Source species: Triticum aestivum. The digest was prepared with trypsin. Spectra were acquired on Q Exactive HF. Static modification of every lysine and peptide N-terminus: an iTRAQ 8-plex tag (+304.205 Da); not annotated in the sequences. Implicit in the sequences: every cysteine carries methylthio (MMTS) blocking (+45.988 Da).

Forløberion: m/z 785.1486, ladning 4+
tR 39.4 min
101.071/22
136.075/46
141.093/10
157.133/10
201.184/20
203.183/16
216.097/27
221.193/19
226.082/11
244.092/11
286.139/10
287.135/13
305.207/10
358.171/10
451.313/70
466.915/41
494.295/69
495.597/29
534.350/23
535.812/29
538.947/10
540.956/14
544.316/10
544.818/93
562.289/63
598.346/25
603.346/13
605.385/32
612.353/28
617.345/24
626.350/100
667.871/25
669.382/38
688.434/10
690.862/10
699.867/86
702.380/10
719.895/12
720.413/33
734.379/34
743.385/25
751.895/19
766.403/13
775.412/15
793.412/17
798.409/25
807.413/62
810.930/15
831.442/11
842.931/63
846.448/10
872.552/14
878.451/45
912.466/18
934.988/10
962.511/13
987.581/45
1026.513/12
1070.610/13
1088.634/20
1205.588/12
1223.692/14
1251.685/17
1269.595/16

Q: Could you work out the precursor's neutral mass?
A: It is 3136.565 Da, since (m/z − 1.00728) × 4 gives that value.

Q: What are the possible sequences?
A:
* RVQLADTYM(+15.99)SQAALGDANQDAM(+15.99)K (very high)

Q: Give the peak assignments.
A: 101.07 [Q immonium] | 136.08 [Y immonium] | 216.10 [SQ internal] | 244.09 [QD internal] | 286.14 [LGD internal] | 287.14 [SQA internal] | 358.17 [SQAA internal] | 451.31 [y1] | 494.30 [b6++] | 534.35 [y2-CH4SO] | 535.81 [b7-H2O++] | 544.82 [b7++] | 598.35 [y2] | 605.39 [y3-CH4SO] | 617.35 [b8-H2O++] | 626.35 [b8++] | 669.38 [y3] | 688.43 [b3] | 690.86 [b9-H2O++] | 699.87 [b9++] | 720.41 [y4-CH4SO] | 734.38 [b10-H2O++] | 743.39 [b10++] | 766.40 [y4-H2O] | 798.41 [b11-H2O++] | 807.41 [b11++] | 842.93 [b12++] | 872.55 [b5] | 878.45 [b13++] | 912.47 [y5] | 934.99 [b14++] | 962.51 [y6-CH4SO] | 987.58 [b6] | 1026.51 [y6] | 1070.61 [b7-H2O] | 1088.63 [b7] | 1223.69 [a8] | 1251.69 [b8] | 1269.60 [y9]

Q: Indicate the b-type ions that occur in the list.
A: b3, b5, b6, b7, b8, b9, b10, b11, b12, b13 and b14.